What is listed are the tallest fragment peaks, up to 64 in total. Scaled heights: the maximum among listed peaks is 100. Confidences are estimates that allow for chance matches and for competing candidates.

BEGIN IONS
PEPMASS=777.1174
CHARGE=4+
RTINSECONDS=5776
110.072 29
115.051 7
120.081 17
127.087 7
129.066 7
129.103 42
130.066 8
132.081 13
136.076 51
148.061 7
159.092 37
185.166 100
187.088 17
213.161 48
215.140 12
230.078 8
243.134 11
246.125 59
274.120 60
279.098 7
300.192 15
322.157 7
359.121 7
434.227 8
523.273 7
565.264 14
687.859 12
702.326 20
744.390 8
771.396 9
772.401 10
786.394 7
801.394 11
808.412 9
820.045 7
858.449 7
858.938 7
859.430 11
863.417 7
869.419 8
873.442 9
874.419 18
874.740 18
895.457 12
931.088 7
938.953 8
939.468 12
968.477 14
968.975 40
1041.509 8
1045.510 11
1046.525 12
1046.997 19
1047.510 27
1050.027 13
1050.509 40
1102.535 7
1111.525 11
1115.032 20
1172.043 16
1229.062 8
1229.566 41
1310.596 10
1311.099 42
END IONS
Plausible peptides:
- LVSWYDNEYGYSNRVVDLMVHMASKE, 0.99
Mods: none
Precursor error: +1.1 ppm
Backbone bonds with an ion: 13 of 25
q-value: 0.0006
Protein match: Glyceraldehyde-3-phosphate dehydrogenase (GAPDH, A0A6J0UNX2)
Stretches of unproven order: L1-V2, D6-E8, G10-Y11, S12-D17, L18-M19, A23-K25
Assigned peaks:
* 148.061 = y1 +E
* 434.227 = y4 +ASK
* 565.264 = y5 +M
* 702.326 = y6 +H
* 801.394 = y7 +V
* 1045.510 = y9 +LM
* 858.449 = y15(2+)
* 968.477 = y17(2+) +GY
* 1050.027 = y18(2+) +Y
* 1229.062 = y21(2+) +DNE
* 1310.596 = y22(2+) +Y
* 213.161 = b2 +LV
* 300.192 = b3 +S
* 130.066 = y2-NH3(2+)
* 1041.509 = y18-NH3(2+)
* 185.166 = a2
* 359.121 = DNE internal
* 110.072 = H immonium
* 136.076 = Y immonium
* 159.092 = W immonium

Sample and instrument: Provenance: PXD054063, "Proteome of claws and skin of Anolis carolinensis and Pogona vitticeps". Species listed for the study: Anolis carolinensis and Pogona vitticeps. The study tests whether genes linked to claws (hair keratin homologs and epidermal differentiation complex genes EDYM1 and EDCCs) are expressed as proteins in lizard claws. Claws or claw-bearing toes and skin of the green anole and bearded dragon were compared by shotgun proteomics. The sample: material: back skin. Proteins were cut into peptides with trypsin. Instrument: Orbitrap Exploris 480, HCD.